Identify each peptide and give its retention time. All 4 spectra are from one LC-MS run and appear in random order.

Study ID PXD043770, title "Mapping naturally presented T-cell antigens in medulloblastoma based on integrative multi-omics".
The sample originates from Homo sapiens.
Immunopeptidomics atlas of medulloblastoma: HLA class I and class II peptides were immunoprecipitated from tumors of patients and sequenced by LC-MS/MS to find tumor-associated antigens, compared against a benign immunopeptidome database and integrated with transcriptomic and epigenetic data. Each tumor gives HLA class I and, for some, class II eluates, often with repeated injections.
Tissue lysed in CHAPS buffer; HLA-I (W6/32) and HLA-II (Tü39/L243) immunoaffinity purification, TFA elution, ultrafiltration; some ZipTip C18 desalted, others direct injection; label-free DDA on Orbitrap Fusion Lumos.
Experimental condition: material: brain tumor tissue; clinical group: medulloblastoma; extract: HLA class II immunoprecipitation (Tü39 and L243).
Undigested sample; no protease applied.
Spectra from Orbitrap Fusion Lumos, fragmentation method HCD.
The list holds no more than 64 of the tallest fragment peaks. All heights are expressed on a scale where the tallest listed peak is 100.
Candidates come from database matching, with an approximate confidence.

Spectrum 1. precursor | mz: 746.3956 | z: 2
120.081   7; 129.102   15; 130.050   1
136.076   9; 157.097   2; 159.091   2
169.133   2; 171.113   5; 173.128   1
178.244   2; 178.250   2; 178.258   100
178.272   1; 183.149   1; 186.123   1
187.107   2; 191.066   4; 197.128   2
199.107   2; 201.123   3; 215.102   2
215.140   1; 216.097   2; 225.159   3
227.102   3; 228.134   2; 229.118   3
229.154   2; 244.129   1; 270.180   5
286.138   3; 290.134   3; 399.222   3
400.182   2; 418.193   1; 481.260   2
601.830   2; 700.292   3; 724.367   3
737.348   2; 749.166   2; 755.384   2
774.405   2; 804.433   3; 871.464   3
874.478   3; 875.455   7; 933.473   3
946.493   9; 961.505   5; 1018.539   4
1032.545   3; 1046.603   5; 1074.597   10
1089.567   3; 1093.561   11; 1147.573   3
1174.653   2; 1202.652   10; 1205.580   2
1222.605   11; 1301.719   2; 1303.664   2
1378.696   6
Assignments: 191.066 [y2 +DG], 290.134 [y3 +V], 418.193 [y4 +Q], 774.405 [y7 +RSI], 875.455 [y8 +T], 946.493 [y9 +A], 1093.561 [y10 +F], 1222.605 [y11 +E], 1378.696 [y13 +GV], 171.113 [b2 +IG], 270.180 [b3 +V], 399.222 [b4 +E], 874.478 [b8], 961.505 [b9 +S], 481.260 [b9 2+], 1074.597 [b10 +I], 1202.652 [b11 +Q], 601.830 [b11 2+], 1301.719 [b12 +V], 400.182 [y4-H2O], 1205.580 [y11-NH3], 1303.664 [y12-H2O], 1046.603 [a10], 1174.653 [a11], 286.138 [GVE internal], 120.081 [immonium F]
Sequences that fit:
  IGVEFATRSIQVDG (very high)
Retention time: 60.7 min

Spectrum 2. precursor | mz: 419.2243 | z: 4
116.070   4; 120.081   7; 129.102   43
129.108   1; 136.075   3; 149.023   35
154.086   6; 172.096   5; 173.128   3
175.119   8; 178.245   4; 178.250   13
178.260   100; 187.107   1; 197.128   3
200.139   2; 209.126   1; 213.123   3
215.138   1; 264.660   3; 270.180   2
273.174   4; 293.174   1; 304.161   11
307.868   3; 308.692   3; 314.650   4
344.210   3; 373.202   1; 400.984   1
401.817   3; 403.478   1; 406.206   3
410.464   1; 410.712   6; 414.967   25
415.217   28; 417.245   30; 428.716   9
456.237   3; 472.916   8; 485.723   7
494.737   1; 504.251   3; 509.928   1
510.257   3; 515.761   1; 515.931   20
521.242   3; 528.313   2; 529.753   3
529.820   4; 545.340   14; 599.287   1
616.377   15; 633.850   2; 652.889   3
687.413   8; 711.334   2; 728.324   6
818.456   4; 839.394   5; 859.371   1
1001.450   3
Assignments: 175.119 [y1 +R], 304.161 [y2 +E], 417.245 [y3 +L], 209.126 [y3 2+], 545.340 [y4 +K], 273.174 [y4 2+], 616.377 [y5 +A], 308.692 [y5 2+], 687.413 [y6 +A], 344.210 [y6 2+], 818.456 [y7 +M], 472.916 [y12 3+], 515.931 [y13 3+ +E], 428.716 [b7 2+], 529.753 [b9 2+ +MA], 528.313 [y4-NH3], 264.660 [y4-NH3 2+], 711.334 [b6-NH3], 839.394 [b7-NH3], 485.723 [b8-NH3 2+], 521.242 [b9-NH3 2+], 414.967 [p-NH3 4+], 415.217 [p-NH3 4+ iso1]
Sequences that fit:
  KENREAQMAAKLER (very high)
Retention time: 24.8 min

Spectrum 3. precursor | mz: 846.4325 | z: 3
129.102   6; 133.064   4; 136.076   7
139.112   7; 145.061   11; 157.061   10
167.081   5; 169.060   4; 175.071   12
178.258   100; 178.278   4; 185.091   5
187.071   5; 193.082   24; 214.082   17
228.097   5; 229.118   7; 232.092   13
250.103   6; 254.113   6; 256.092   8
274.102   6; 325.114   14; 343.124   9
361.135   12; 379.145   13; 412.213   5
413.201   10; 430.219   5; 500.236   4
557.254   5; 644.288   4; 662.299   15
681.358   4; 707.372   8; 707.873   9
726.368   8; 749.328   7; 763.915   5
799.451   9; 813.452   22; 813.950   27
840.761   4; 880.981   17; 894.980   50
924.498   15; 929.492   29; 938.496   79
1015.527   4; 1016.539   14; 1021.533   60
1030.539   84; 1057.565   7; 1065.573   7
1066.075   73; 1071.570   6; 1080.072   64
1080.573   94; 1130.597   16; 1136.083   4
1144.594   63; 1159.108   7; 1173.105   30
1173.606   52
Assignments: 193.082 [y2 +SS], 250.103 [y3 +G], 379.145 [y4 +E], 662.299 [y7 +PSV], 749.328 [y8 +S], 430.219 [b3 +WSR], 726.368 [b6 +PQA], 412.213 [b7 2+ +P], 707.372 [b12 2+], 763.915 [b13 2+ +I], 813.452 [b14 2+ +V], 894.980 [b15 2+ +Y], 938.496 [b16 2+ +S], 1030.539 [b18 2+ +PS], 1080.072 [b19 2+ +V], 1144.594 [b20 2+ +E], 1173.105 [b21 2+ +G], 175.071 [y2-H2O], 232.092 [y3-H2O], 361.135 [y4-H2O], 644.288 [y7-H2O], 929.492 [b16-H2O 2+], 1021.533 [b18-H2O 2+], 1136.083 [b20-NH3 2+], 840.761 [p-NH3 3+], 145.061 [GS internal], 167.081 [SP-H2O internal], 169.060 [EG-H2O internal], 185.091 [SP internal], 187.071 [EG internal], 229.118 [VE internal], 256.092 [EGS-H2O internal], 274.102 [EGS internal], 413.201 [PSVE internal], 557.254 [PSVEGS internal], 136.076 [immonium Y], 707.873 [b12 2+ iso1], 813.950 [b14 2+ iso1], 1080.573 [b19 2+ iso1], 1173.606 [b21 2+ iso1]
Sequences that fit:
  WSRPQAPITGYRIVYSPSVEGSS (very high)
Retention time: 62.0 min

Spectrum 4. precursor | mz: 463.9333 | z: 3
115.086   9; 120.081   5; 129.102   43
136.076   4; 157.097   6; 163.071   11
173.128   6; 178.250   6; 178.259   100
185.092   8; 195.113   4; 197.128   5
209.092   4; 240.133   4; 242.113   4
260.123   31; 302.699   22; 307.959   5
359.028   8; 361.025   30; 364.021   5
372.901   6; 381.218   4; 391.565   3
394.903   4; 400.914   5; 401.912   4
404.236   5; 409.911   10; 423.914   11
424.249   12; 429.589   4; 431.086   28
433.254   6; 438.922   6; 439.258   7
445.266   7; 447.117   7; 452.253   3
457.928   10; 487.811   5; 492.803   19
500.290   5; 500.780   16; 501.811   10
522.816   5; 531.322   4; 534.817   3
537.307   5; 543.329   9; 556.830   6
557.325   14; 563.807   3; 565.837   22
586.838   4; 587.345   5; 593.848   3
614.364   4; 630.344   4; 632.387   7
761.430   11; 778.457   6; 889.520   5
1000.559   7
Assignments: 163.071 [y2 +SG], 260.123 [y3 +P], 632.387 [b5], 761.430 [b6 +E], 381.218 [b6 2+], 889.520 [b7 +K], 445.266 [b7 2+], 501.811 [b8 2+ +I], 565.837 [b9 2+ +Q], 614.364 [b10 2+ +P], 242.113 [y3-H2O], 492.803 [b8-H2O 2+], 556.830 [b9-H2O 2+], 557.325 [b9-NH3 2+], 457.928 [p-H2O 3+], 433.254 [RYI internal], 136.076 [immonium Y]
Sequences that fit:
  AKRYIEKIQPSG (very high)
Retention time: 23.9 min